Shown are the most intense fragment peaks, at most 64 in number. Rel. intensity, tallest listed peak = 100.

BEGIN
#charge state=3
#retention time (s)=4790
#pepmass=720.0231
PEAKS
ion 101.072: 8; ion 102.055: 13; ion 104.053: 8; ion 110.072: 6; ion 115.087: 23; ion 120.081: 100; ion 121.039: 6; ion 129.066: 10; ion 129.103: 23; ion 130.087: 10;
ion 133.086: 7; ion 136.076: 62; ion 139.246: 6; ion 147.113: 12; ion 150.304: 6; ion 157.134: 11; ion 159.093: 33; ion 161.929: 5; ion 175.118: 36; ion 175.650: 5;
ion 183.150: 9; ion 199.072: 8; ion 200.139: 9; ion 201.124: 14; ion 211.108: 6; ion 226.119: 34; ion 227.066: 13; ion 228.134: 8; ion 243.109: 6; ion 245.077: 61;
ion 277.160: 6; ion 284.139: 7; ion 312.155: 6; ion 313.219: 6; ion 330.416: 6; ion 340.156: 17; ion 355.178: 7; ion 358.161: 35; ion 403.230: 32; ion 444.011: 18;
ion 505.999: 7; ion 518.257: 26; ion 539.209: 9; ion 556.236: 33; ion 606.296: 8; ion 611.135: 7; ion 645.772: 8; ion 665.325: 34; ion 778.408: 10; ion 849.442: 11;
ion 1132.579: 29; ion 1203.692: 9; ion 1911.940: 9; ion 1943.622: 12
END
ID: EDLIPQNTDPWALFDVER
Conf.: firm, 99%
Alternative assignments: none found
PTMs: none
Chemical formula: C97H144N24O32
Calculated monoisotopic mass: 2157.0378 Da
Matched intensity: 58%
Cleavages seen: 9 of 17
Residues the ladder does not order: E1-D2, I4-D9, P10-W11, V16-E17
Marked peaks:
- 101.072: Imm-Q
- 102.055: a1
- 120.081: Imm-F
- 159.093: Imm-W
- 175.118: y1
- 226.119: internal-PQ
- 227.066: b2-18
- 243.109: internal-QN
- 245.077: b2
- 284.139: internal-PW
- 355.178: internal-PWA
- 358.161: b3
- 403.230: y3
- 518.257: y4
- 556.236: internal-PQNTD
- 665.325: y5
- 778.408: y6
- 849.442: y7
- 1132.579: y9

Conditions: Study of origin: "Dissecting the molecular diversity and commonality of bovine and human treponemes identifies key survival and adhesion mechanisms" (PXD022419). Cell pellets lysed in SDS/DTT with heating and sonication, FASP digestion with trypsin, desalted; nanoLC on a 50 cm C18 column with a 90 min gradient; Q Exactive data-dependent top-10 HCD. Sample details: material: cell pellet. The enzyme used for digestion was trypsin. Run on Q Exactive.